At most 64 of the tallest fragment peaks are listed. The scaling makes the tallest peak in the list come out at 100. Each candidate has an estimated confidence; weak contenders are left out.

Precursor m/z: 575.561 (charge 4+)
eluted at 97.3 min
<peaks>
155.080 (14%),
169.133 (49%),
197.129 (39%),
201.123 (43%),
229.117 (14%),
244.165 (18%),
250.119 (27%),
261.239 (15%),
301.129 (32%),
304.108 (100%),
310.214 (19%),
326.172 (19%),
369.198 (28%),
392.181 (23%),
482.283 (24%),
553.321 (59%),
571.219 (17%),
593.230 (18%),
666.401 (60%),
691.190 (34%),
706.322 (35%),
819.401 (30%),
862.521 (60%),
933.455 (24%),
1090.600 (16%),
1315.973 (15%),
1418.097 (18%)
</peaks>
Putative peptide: YHYELLNYIDLPVLAIHGR (99%)
Modifications: none; Intensity explained: 68%; Backbone bonds with an ion: 10 of 18; Order not fixed by the main ion series: Y1-H2, Y3-E4, Y8-L11, P12-V13, H17-R19
Marked peaks: internal PV-CO = 169.133, internal PV = 197.129, internal ID-CO = 201.123, internal ID = 229.117, b2 = 301.129, internal LPV = 310.214, internal DLP = 326.172, y3 = 369.198, internal YID = 392.181, y4 = 482.283, y5 = 553.321, b4 = 593.230, y6 = 666.401, b5 = 706.322, b6 = 819.401, y8 = 862.521, b7 = 933.455

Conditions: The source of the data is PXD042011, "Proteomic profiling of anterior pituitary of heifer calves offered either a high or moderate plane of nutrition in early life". Material from Bos taurus was analysed. Digest: trypsin. Measured on Q Exactive HF (HCD).